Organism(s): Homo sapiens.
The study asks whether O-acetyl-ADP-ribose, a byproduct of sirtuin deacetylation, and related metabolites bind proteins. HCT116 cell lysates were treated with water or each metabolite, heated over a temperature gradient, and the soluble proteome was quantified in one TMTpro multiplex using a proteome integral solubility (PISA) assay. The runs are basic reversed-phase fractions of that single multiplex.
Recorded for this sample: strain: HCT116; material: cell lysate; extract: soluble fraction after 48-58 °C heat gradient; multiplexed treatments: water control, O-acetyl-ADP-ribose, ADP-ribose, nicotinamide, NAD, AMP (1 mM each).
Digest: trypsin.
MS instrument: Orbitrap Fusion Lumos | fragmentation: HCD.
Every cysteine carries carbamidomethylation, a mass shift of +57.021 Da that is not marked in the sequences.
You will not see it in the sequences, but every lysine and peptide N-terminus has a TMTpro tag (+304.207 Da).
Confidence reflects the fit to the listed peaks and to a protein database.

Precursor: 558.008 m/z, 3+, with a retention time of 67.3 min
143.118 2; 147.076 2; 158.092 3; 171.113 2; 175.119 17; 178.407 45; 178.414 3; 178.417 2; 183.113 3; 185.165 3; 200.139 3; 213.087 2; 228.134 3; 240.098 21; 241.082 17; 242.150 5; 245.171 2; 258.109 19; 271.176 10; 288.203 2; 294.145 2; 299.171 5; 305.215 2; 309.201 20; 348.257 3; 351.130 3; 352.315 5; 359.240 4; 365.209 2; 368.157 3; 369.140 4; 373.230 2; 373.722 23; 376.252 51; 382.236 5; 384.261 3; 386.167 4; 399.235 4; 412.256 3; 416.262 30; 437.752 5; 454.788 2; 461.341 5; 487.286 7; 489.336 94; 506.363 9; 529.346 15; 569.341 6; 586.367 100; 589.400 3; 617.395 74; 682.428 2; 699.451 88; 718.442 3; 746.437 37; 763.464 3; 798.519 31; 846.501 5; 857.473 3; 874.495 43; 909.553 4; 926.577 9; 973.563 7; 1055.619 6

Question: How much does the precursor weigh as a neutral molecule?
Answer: M = (m/z − 1.00728) × 3 = 1671.002 Da.

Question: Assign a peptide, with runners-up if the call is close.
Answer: AIQEQVLGLGALR
Certainty: 0.99
Also possible: nothing close

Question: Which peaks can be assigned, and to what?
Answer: int(LG-CO) 143.118, y1-NH3 158.092, int(LG) 171.113, y1 175.119, int(QV-CO) 200.139, int(QV) 228.134, int(QE-H2O) 240.098, int(IQ) 242.150, int(QE) 258.109, y2-NH3 271.176, y2 288.203, int(GLGA) 299.171, whole tag 305.215, a1 348.257, y3 359.240, int(QEQ-H2O) 368.157, b1 376.252, int(QEQ) 386.167, y4-NH3 399.235, y4 416.262, a2 461.341, b2 489.336, y5 529.346, y6-NH3 569.341, y6 586.367, a3 589.400, b3 617.395, y7-NH3 682.428, y7 699.451, a4 718.442, b4 746.437, y8 798.519, a5 846.501, b5-NH3 857.473, b5 874.495, y9-NH3 909.553, y9 926.577, b6 973.563, y10 1055.619

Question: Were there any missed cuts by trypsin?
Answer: No site was missed.

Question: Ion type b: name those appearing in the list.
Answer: b1, b2, b3, b4, b5 and b6.

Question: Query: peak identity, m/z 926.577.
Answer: The peak at m/z 926.577 comes from y9, that is, the last 9 residues (QVLGLGALR), charge 1+.